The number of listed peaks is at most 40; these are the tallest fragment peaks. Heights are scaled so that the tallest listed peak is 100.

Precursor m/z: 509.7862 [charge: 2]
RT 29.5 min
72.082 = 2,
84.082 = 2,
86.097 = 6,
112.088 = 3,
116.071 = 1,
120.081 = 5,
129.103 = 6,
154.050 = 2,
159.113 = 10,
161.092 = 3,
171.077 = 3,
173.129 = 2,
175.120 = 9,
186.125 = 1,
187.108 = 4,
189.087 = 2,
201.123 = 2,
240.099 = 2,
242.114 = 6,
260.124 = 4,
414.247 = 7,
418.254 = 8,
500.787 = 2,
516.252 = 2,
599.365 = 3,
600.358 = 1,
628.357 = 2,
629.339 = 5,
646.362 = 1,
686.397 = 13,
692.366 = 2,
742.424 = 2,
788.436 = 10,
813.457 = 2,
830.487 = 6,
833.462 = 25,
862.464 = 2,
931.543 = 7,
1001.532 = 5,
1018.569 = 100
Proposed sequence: STAILDSRR [firm]
Modified residues: none | Theoretical neutral mass: 1017.5567 Da | Precursor mass error: +1.1 ppm | Matched intensity: 61% | From protein: F-box only protein 32 (FBXO32, Q969P5) | Location: 110-118 | Taxon: Homo sapiens | Order not shown by the fragments: L5-D6, S7-R8
Assigned peaks:
1018.569  precursor
175.120  y1
418.254  y3
931.543  y8
86.097  imm L/I
830.487  y7
242.114  b3-H2O
629.339  y5-NH3
260.124  b3
171.077  b2-H2O
161.092  a2
112.088  imm R-NH3
500.787  precursor-H2O++
189.087  b2
516.252  y4-NH3
813.457  y7-NH3
628.357  y5-H2O
742.424  y6-NH3
646.362  y5

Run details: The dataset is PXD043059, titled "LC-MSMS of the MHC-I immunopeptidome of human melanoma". Species of origin: Homo sapiens. Recorded for this sample: extract: MHC class I immunoprecipitated peptides. The peptides were measured without protease digestion. The measurements were made on orbitrap.